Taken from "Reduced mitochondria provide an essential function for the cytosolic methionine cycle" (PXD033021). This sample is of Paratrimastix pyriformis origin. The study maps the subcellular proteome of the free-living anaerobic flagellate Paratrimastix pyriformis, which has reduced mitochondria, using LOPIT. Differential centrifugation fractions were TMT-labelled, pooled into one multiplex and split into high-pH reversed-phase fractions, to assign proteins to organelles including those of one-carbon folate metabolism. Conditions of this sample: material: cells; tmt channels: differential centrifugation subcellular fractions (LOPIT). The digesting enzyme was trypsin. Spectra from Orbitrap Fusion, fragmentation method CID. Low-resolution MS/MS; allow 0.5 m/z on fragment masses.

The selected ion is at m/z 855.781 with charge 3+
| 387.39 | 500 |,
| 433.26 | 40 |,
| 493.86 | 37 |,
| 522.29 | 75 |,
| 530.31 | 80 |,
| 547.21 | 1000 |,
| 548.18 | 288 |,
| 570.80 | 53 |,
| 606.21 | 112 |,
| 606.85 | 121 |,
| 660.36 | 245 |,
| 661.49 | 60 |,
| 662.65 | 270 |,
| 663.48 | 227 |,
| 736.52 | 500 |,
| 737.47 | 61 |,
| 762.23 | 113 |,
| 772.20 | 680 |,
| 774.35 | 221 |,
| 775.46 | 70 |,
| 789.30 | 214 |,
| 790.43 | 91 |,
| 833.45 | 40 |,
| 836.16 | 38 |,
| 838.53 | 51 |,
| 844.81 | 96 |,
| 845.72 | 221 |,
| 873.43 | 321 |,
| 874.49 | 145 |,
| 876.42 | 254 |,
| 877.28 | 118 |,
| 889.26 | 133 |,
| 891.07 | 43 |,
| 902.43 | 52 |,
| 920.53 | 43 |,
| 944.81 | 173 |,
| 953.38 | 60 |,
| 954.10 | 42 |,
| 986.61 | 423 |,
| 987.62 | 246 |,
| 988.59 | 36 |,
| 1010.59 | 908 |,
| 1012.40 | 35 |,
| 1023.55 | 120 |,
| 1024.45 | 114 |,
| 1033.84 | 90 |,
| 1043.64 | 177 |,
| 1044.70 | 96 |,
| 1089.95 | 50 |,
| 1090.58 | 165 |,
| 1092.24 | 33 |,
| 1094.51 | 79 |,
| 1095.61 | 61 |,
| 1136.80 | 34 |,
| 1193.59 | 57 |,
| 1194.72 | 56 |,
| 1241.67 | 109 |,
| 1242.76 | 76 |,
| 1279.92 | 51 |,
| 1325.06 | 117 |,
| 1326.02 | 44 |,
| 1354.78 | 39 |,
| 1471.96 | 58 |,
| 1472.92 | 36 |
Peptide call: [+229.1629]-DNTTLVLGPALFAFSEIC[+57.0215]PDR
Confidence: 0.99
PTMs: a TMT 6/10/11-plex tag on the N-terminus and carbamidomethylation on C18
Elemental formula: C112[13C]4H182N27[15N]O35S
Bonds covered: 13 of 20
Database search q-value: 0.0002
Species: Paratrimastix pyriformis
Fragment annotation:
387.39	y3
547.21	y4
660.36	y5
789.30	y6
876.42	y7
1023.55	y8
1094.51	y9
1241.67	y10
1354.78	y11
762.23	y13^2
774.35	b5
873.43	b6
986.61	b7
1043.64	b8
606.21	b10^2
1471.96	b12
736.52	b12^2
772.20	b13^2
845.72	b14^2
889.26	b15^2
530.31	y4-NH3
944.81	b16-H2O^2 or y17-NH3^2
548.18	y4 iso1
775.46	b5 iso1
874.49	b6 iso1
877.28	y7 iso1
987.62	b7 iso1
1044.70	b8 iso1
1095.61	y9 iso1
1242.76	y10 iso1
1472.92	b12 iso1